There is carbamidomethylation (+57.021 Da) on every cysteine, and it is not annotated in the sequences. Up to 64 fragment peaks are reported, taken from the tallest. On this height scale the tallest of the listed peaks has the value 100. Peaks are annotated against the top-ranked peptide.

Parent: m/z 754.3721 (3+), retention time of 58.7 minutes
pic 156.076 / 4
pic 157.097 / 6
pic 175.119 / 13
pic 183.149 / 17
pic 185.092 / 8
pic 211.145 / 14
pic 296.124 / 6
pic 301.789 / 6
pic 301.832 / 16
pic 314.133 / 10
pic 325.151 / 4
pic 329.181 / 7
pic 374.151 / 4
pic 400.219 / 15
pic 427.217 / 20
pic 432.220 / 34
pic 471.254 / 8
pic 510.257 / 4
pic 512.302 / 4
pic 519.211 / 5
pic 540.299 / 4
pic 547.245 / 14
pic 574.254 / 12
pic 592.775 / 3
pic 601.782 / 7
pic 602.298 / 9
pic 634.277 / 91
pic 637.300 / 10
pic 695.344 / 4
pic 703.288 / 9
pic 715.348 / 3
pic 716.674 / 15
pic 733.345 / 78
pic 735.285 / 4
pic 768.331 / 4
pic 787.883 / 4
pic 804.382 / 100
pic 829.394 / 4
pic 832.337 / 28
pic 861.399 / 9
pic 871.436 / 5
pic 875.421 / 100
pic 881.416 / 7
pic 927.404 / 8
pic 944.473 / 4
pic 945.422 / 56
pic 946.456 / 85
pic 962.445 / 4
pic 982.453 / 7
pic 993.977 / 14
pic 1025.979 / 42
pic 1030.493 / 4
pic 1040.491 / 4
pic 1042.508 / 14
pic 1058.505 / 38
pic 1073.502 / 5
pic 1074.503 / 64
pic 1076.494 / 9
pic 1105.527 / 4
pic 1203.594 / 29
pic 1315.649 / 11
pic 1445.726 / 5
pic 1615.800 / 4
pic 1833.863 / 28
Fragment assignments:
175.119  y1+ +R
432.220  y3+ +QE
547.245  y4+ +D
634.277  y5+ +S
733.345  y6+ +V
804.382  y7+ +A
875.421  y8+ +A
946.456  y9+ +A
1203.594  y11+ +KE
602.298  y11++
1445.726  y13+ +EI
787.883  y14++ +E
861.399  y15++ +M[+15.9949]
1025.979  y18++ +SEL
1074.503  y19++ +P
716.674  y19+++
211.145  b2+ +IP
427.217  b4+ +SE
540.299  b5+ +L
945.422  b8+ +M[+15.9949]EE
1058.505  b9+ +I
1315.649  b11+ +KE
993.977  y18-CH4SO++
1042.508  y19-CH4SO++
927.404  b8-H2O+
1040.491  b9-H2O+
183.149  a2+
157.097  internal PS-CO
185.092  internal PS
296.124  internal PSE-H2O
314.133  internal PSE
329.181  internal KEA
400.219  internal KEAA
519.211  internal ELM[+15.9949]E
574.254  internal PSELM[+15.9949]
Putative peptide: IPSELM[+15.9949]EEIKEAAAVSDQER (confidence 99%)
Mods: oxidation on M6 | Elemental formula: C94H157N25O37S | Theoretical neutral mass: 2260.0893 Da | Precursor error: +2.3 ppm | Matched intensity: 82% | Cleavages seen: 16 of 19 | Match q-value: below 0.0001 | Observed mass: 2260.094 Da | Order taken from the database: S3-E4, K10-E11, Q18-E19

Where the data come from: The material is from Sordaria macrospora. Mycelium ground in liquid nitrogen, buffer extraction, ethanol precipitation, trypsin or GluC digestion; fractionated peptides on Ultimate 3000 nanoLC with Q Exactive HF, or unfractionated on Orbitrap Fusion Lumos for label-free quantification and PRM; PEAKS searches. Proteolysis was carried out with trypsin.